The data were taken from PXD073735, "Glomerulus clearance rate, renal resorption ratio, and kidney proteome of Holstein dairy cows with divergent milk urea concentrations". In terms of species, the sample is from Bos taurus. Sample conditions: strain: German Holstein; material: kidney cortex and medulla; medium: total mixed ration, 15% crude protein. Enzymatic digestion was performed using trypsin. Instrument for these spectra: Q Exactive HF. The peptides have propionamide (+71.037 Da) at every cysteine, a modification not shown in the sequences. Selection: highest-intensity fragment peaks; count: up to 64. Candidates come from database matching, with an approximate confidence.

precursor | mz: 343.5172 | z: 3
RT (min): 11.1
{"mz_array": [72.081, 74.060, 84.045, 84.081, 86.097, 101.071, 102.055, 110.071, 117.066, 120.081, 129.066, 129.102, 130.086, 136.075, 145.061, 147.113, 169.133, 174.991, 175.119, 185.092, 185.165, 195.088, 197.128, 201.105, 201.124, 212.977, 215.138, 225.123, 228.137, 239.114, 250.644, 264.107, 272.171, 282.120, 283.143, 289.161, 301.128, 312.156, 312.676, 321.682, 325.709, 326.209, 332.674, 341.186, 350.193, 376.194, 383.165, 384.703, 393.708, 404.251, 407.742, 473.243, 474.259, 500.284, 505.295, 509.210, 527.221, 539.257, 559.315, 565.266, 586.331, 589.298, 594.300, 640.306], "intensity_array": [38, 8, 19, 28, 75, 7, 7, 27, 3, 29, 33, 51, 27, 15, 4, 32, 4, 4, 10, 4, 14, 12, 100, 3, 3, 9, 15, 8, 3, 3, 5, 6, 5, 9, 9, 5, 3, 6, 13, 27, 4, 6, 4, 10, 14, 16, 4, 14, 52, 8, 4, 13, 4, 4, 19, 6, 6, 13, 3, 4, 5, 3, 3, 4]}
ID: EISGHTSGIK
Reliability: firm
Modified residues: none
Molecular formula: C43H73N13O16
Mass error: -0.1 ppm
Bonds covered: 6 of 9
Precursor neutral mass: 1027.530 Da
Residues the ladder does not order: E1-I2, S7-I9
Fragment ions:
74.060 → y1(2+)
84.045 → E-18 immonium
84.081 → K-17 immonium
86.097 → L/I immonium
102.055 → a1
110.071 → H immonium
129.102 → y1-18
130.086 → y1-17
147.113 → y1
215.138 → a2
225.123 → b2-18
264.107 → int(SGH-18)
282.120 → int(SGH)
312.156 → b3-18
312.676 → y6-18(2+)
321.682 → y6(2+)
341.186 → y7-18(2+)
350.193 → y7(2+)
383.165 → int(SGHT)
384.703 → y8-18(2+)
393.708 → y8(2+)
404.251 → y4
505.295 → y5